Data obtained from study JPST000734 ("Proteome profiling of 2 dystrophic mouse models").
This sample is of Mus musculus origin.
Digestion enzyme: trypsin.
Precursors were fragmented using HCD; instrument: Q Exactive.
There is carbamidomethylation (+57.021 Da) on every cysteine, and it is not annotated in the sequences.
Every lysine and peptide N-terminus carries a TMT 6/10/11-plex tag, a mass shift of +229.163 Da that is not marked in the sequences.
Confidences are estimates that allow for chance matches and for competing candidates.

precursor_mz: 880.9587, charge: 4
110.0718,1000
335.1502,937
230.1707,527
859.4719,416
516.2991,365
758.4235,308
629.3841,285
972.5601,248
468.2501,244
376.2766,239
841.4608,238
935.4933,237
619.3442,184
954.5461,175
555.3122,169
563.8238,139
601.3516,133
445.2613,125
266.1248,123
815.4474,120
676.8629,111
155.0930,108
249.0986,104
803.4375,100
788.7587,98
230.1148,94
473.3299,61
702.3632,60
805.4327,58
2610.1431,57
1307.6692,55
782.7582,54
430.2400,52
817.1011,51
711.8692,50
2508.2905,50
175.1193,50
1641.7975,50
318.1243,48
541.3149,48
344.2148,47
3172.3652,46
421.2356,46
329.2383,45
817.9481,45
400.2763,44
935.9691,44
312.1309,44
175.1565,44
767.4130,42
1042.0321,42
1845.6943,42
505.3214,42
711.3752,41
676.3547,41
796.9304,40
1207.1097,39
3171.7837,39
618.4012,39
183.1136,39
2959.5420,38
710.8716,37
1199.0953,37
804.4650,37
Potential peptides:
- NTALETLHQNSITQVSIYEVDKQDCR (near certain, 99%)
Modified residues: only the fixed ones
Intensity explained: 73%
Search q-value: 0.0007
From protein: Actin-related protein 2/3 complex subunit 1A (Arpc1a, Q9R0Q6)
Protein positions: 316-341
Neutral mass: 3519.806 Da
Residues the ladder does not order: I12-V15, S16-D21, K22-D24
Assigned peaks:
m/z 110.0718: imm(H)
m/z 175.1193: y1
m/z 230.1148: internal TQ
m/z 230.1707: tag ion
m/z 266.1248: internal HQ
m/z 318.1243: y2-NH3
m/z 335.1502: y2
m/z 344.2148: b1
m/z 445.2613: b2
m/z 468.2501: y5++
m/z 516.2991: b3
m/z 555.3122: b8++
m/z 601.3516: internal DKQ
m/z 619.3442: b9++
m/z 629.3841: b4
m/z 676.3547: b10++
m/z 710.8716: b11-H2O++
m/z 711.3752: b11-NH3++
m/z 758.4235: b5
m/z 767.4130: b12-H2O++
m/z 817.9481: b13-H2O++
m/z 841.4608: b6-H2O
m/z 859.4719: b6
m/z 935.4933: y5
m/z 954.5461: b7-H2O
m/z 972.5601: b7
m/z 1042.0321: y15++
m/z 1641.7975: y11